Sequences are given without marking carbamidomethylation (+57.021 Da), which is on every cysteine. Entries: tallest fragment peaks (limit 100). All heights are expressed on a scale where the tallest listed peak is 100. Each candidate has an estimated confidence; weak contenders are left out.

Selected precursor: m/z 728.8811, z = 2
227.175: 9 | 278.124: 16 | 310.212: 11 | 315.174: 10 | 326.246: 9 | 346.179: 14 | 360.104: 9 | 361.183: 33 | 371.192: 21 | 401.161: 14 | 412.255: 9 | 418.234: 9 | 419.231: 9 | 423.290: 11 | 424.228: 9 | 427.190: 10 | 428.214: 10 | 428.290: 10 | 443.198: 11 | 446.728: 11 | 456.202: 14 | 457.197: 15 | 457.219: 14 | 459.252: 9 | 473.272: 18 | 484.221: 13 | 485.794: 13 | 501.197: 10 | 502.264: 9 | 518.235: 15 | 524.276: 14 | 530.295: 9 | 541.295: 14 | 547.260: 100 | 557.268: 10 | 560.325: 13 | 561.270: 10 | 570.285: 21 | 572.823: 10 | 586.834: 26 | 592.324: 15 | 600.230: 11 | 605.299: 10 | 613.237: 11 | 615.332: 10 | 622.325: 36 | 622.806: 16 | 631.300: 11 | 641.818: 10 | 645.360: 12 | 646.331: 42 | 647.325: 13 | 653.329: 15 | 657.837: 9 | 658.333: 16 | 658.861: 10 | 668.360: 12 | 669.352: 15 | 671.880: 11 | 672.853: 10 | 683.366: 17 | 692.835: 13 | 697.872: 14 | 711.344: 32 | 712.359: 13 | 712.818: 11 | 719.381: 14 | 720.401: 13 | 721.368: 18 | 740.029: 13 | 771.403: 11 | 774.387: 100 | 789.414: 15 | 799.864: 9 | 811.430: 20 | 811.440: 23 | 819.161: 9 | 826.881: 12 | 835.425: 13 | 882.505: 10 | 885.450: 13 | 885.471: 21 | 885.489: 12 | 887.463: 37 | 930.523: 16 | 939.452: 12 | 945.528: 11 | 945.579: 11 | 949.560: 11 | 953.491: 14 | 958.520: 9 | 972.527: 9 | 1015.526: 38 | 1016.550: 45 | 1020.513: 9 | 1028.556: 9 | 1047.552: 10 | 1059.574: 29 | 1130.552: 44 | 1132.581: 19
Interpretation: AAAIDQLQVWADR
Probability correct: 0.99
Molecular formula: C64H101N19O20
Bond coverage: 9 of 12
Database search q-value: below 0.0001
Protein: Signal recognition particle receptor FtsY (ftsY, A0A444W450)
Position in protein: 157-169
Observed mass: 1455.748 Da
Order not shown by the fragments: A11-R13
Peak assignments: 361.183 = y3, 371.192 = int AAID, 428.214 = int AIDQ, 547.260 = y4, 557.268 = y9-NH3²⁺, 570.285 = b6, 622.325 = y10²⁺, 646.331 = y5, 657.837 = y11²⁺, 683.366 = b7, 774.387 = y6, 811.430 = b8, 887.463 = y7, 1015.526 = y8, 1130.552 = y9

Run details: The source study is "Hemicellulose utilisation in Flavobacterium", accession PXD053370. Species of origin: Flavobacterium sp. F52. Experimental condition: strain: DSM2064 (UW101); material: whole cells; medium: minimal A medium with glucose. Protease used: trypsin. Measured on Orbitrap Fusion.